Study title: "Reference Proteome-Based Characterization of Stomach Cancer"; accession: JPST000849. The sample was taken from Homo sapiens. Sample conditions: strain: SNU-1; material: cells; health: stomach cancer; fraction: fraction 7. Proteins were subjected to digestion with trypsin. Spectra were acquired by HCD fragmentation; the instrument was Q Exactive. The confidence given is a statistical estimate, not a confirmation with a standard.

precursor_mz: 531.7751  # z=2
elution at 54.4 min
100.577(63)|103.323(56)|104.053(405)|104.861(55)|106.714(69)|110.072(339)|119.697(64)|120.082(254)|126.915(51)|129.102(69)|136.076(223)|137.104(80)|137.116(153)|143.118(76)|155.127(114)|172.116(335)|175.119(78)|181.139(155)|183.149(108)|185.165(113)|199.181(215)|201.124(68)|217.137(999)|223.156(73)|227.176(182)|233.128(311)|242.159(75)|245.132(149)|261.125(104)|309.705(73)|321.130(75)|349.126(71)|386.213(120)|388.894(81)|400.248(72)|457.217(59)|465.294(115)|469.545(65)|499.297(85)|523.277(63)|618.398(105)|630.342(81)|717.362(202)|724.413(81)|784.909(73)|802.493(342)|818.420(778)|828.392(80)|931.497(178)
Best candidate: MLTSMLSGSK(+8.01)
Confidence: 99%
Chemical formula: C37[13C]6H79N9[15N]2O15S2
Monoisotopic mass: 1061.5341 Da
Precursor error: +1.5 ppm
Cleavages seen: 7 of 9
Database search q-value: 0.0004
Protein's organism: Homo sapiens
Marked peaks:
  104.053 imm(M)
  137.116 y1-H2O
  155.127 y1
  201.124 internal LS
  217.137 a2
  242.159 y2
  245.132 b2
  386.213 y4
  499.297 y5
  630.342 y6
  818.420 y8
  931.497 y9